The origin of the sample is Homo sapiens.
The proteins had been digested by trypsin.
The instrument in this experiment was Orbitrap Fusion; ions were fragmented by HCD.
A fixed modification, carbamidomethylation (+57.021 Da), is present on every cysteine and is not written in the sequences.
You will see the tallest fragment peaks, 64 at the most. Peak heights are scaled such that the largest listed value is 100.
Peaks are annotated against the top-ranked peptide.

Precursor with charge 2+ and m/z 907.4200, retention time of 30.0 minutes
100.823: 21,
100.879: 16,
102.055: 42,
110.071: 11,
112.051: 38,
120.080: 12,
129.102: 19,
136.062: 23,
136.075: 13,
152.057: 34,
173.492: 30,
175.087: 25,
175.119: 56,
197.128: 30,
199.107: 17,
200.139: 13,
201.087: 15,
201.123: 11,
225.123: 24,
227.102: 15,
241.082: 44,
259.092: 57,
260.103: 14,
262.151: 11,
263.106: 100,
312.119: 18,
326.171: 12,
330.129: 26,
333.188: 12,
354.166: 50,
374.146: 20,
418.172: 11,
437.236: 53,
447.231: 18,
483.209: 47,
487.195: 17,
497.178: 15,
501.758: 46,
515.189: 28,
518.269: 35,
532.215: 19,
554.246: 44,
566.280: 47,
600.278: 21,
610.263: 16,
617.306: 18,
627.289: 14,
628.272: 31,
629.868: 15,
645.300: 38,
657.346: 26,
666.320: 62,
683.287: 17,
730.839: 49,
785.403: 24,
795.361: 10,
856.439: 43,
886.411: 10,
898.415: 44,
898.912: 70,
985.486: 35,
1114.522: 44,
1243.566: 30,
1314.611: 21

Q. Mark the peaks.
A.
y1: 175.12
y2: 262.15
y3: 333.19
y4: 447.23
y5: 518.27
y8 2+: 437.24
y9 2+: 501.76
y10 2+: 566.28
y12 2+: 666.32
y13 2+: 730.84
y14 2+: 795.36
b2: 225.12
b3: 354.17
b4: 483.21
b5: 554.25
b6: 683.29
y6-NH3: 657.35
y7-NH3: 785.40
y8-NH3: 856.44
y9-NH3: 985.49
y10-NH3: 1114.52
y11-NH3: 1243.57
y12-NH3: 1314.61
a2: 197.13
a3: 326.17
parent-H2O 2+: 898.42
parent-NH3 2+: 898.91
int(EA): 201.09
int(EE-H2O): 241.08
int(EE): 259.09
int(EEA-H2O): 312.12
int(EEA): 330.13
Imm-E: 102.06

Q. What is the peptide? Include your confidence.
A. (-17.03)-QLEEAEEEAQRANASR
Chance of being right: 0.99

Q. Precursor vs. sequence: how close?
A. Computed m/z 907.4192, giving +0.9 ppm error.

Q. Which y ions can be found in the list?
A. y1, y2, y3, y4, y5, y8, y9, y10, y12, y13 and y14.

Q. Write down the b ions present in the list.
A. b2, b3, b4, b5 and b6.